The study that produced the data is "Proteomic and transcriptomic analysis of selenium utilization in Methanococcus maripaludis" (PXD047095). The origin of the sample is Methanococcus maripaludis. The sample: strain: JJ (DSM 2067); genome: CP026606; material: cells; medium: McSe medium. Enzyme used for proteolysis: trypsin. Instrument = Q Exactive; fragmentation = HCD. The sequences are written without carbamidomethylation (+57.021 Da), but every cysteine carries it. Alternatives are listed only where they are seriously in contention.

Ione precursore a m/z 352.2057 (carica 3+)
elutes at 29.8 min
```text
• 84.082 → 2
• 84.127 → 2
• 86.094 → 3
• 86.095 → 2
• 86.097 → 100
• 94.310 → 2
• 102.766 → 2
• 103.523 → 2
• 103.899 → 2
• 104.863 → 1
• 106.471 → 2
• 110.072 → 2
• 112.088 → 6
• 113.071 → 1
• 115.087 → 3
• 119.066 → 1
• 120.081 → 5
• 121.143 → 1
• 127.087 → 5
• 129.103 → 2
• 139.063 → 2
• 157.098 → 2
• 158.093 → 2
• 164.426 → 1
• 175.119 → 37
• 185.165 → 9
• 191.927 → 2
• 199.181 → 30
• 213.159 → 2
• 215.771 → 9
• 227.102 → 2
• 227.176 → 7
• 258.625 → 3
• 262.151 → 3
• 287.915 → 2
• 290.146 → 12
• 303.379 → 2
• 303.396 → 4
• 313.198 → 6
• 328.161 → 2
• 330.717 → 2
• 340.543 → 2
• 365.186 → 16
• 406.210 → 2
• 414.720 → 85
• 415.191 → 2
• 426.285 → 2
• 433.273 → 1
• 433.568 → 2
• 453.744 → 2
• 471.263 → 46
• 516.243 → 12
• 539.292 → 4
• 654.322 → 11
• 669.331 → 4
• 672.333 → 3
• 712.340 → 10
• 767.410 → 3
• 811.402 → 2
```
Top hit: LLVGRPEDR [very high, 99%]
PTMs: none
Monoisotopic mass: 1053.5931 Da
Backbone bonds with an ion: 6 of 8
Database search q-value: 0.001
Protein match: Ribonuclease P protein component 1 (rnp1, P60832)
Protein positions: 77-85
Species: Methanococcus maripaludis
Measured neutral mass: 1053.595 Da
Residues the ladder does not order: G4-R5, P6-E7
What each peak is:
- y1 +R, 175.119
- y2 +D, 290.146
- y4 +PE, 516.243
- y4^2+, 258.625
- y6^2+ +GR, 365.186
- y7^2+ +V, 414.720
- y8^2+ +L, 471.263
- b2 +LL, 227.176
- y1-NH3, 158.093
- y5-NH3^2+, 328.161
- y6-NH3, 712.340
- y7-NH3, 811.402
- y7-NH3^2+, 406.210
- a2, 199.181
- internal VG-CO, 129.103
- internal VG, 157.098
- internal LV-CO, 185.165
- internal LV, 213.159
- internal PE, 227.102
- internal VGR, 313.198
- internal LVGR, 426.285
- imm L/I, 86.097
- imm R-NH3, 112.088